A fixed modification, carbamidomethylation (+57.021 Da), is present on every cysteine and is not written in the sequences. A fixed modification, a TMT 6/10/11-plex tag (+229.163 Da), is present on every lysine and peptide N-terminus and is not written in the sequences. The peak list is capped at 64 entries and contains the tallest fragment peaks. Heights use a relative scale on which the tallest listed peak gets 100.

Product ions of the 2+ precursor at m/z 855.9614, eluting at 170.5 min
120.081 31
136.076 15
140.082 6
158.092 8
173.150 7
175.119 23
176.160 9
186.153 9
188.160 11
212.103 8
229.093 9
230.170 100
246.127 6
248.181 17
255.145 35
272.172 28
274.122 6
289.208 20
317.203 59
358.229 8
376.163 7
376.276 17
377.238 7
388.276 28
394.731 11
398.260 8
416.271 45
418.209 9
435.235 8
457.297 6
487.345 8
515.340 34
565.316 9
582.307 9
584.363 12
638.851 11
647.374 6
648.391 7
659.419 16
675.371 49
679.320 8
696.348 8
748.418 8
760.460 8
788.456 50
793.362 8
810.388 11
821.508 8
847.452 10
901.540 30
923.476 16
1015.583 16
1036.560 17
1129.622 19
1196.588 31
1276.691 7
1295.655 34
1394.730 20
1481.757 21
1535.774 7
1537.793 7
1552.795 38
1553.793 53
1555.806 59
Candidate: SVVCLLNNFYPR
Confidence in the match: 99%
Matched intensity: 69%
Cleavages seen: 11 of 11
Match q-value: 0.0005
Neutral mass: 1709.908 Da
Specificity: one end was not made by the enzyme
Order not fixed by the main ion series: none
Peak identities: cleaved tag = 230.170, b1 = 317.203, b5 = 788.456, b4 = 675.371, b2 = 416.271, y2-NH3 = 255.145, y10 = 1295.655, b3 = 515.340, immonium F = 120.081, y9 = 1196.588, b6 = 901.540, a2 = 388.276, y2 = 272.172, y1 = 175.119, a1 = 289.208, y11 = 1394.730, b8 = 1129.622, y8 = 1036.560, b7 = 1015.583, y7 = 923.476, immonium Y = 136.076, y6 = 810.388, precursor-NH3++ = 847.452, y4 = 582.307, NN internal = 229.093, y3-NH3 = 418.209, a3 = 487.345, b2-H2O = 398.260, y5-NH3 = 679.320, y3 = 435.235, y5 = 696.348, y1-NH3 = 158.092, y6-NH3 = 793.362, a5 = 760.460, b9 = 1276.691, NNF internal = 376.163, a4 = 647.374, CL internal = 274.122, CL-CO internal = 246.127

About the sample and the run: The sample derives from Homo sapiens. The sample: material: lung tissue; clinical group: never-smoker lung adenocarcinoma without EGFR or ALK alteration; extract: tryptic peptides, high-pH reversed-phase fraction, global proteome; fraction: 8. Digested with trypsin. Setup: Q Exactive, HCD.